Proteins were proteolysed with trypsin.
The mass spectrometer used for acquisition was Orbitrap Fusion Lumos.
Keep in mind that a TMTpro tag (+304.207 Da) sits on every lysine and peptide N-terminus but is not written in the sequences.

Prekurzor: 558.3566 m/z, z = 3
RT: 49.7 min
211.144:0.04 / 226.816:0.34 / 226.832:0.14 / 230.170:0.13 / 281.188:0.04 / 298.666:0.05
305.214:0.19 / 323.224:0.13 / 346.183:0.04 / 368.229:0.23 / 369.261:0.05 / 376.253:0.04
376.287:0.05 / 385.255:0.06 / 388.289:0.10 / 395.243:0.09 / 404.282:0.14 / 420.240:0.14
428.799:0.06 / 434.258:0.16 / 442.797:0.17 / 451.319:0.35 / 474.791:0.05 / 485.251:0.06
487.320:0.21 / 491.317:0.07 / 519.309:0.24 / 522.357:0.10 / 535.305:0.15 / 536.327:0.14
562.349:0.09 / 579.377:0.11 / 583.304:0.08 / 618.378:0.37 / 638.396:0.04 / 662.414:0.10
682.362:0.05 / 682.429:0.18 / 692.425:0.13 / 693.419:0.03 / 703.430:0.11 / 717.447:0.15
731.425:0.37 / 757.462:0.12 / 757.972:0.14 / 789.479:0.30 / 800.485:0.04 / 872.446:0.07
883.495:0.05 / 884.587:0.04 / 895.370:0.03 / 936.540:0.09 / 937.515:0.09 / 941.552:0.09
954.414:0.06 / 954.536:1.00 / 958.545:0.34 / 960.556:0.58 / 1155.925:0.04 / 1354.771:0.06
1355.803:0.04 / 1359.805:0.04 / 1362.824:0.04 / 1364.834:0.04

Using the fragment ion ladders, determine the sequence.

Given a precursor m/z of 558.3566 and a charge of 3+, the neutral mass equals 1672.048 Da.

y ions read from the C-terminal end; the starting point is water plus a proton (19.018):
y1 451.319: +432.301 = K(+304.21)
y2 522.357: +71.038 = A
y3 579.377: +57.020 = G
y4 692.425: +113.048 = P(+15.99)
y5 789.479: +97.054 = P
y6 936.540: +147.061 = F
Interval from the last y ion to the full peptide (MH+): 736.52 = K(+304.21) with the terminal +304.21

Calculated mass 1672.049 Da; matched peptide KFPP[Oxidation]GAK.

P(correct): 90%
Explained peaks: cleaved tag = 305.214; b1^2+ = 369.261; y5^2+ = 395.243; b2^2+ = 442.797; y1 = 451.319; b3^2+ = 491.317; y2 = 522.357; y3-NH3 = 562.349; y3 = 579.377; y4 = 692.425; y5 = 789.479; b2 = 884.587; y6 = 936.540